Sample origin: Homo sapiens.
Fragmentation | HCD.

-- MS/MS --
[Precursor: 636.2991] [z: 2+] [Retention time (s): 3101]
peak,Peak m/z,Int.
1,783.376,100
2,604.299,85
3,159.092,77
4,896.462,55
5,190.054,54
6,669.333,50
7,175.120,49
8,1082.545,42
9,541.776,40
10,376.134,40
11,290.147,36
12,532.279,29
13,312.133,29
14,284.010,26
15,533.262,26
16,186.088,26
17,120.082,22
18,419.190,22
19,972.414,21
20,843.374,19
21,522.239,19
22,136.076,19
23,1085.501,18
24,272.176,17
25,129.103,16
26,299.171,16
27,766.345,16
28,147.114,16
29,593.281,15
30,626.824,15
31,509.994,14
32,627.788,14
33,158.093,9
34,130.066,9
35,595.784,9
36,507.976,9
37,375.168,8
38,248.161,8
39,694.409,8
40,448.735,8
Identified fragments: y1 (175.120) | y2 (290.147) | y3 (419.190) | y4 (532.279) | y5 (669.333) | y6 (783.376) | y7 (896.462) | y7^2 (448.735) | y8 (1082.545) | y8^2 (541.776) | b1 (190.054) | b2 (376.134) | y1-NH3 (158.093) | y6-NH3 (766.345) | y8-NH3^2 (533.262) | b2-CH4SO (312.133) | p-CH4SO^2 (604.299) | p-NH3^2 (627.788) | imm. W (159.092)
Candidate sequences: {"[Acetyl]-M[Oxidation]WLNHLEDR": "99%"}
Molecular formula: C55H82N16O17S | Calculated monoisotopic mass: 1270.5765 Da | Error: +5.6 ppm | Matched intensity: 70% | Bonds covered: 8 of 8 | Source protein: Protein Smaug homolog 1 (SAMD4A, Q9UPU9) | Order not shown by the fragments: none